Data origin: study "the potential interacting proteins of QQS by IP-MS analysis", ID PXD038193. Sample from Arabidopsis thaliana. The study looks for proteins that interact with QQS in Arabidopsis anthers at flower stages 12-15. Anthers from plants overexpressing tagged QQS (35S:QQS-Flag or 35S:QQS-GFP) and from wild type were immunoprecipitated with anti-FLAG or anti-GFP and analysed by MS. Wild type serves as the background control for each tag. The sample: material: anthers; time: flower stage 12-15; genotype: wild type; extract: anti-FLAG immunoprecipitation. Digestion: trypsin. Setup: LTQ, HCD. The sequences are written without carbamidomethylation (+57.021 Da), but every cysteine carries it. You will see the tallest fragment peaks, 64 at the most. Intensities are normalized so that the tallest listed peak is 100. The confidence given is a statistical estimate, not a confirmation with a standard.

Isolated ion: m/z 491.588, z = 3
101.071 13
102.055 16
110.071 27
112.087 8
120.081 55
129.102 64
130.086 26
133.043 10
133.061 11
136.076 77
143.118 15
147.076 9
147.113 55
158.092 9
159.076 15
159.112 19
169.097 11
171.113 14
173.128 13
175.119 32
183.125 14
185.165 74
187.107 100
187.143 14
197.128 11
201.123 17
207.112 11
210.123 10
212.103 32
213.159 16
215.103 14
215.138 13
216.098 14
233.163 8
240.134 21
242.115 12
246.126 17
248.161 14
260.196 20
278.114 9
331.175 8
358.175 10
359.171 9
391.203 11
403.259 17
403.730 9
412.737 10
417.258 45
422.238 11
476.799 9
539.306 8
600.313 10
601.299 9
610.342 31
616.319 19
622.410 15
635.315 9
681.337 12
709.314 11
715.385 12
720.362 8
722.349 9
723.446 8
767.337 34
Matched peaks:
147.113,y1 +K
422.238,y3 +FQ
616.319,y5 +GH
715.385,y6 +V
213.159,b2 +LV
129.102,y1-H2O
130.086,y1-NH3
185.165,a2
101.071,immonium Q
110.071,immonium H
120.081,immonium F
Best match: LVDSTNQVGHFQK
Estimated confidence: 0.85
Also possible: something else (confidence 0.15)
Formula: C64H101N19O21
Cleavages seen: 5 of 12
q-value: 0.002
Neutral mass: 1471.742 Da
Residues whose order the peaks leave open: L1-V2, D3-Q7, G9-H10, F11-Q12